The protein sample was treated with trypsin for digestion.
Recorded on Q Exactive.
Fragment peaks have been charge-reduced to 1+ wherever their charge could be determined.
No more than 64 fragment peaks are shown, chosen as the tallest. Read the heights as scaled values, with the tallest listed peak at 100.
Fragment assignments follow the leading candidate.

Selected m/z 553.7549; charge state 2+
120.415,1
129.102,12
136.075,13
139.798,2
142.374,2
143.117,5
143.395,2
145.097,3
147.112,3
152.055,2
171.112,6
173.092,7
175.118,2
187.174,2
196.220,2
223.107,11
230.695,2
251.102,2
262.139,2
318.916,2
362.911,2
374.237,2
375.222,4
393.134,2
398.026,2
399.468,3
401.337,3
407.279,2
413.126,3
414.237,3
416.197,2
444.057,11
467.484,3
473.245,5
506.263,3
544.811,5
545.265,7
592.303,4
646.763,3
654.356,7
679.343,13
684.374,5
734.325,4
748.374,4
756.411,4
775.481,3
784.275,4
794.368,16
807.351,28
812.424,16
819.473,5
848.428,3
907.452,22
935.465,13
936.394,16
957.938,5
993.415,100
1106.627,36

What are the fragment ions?
129.102: y(1)-18, 143.117: a(2), 147.112: y(1), 171.112: b(2), 262.139: y(2), 375.222: y(3), 506.263: y(4), 807.351: y(7), 936.394: y(8), 993.415: y(9)

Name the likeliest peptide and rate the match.
IGEGDEMIDK (99%)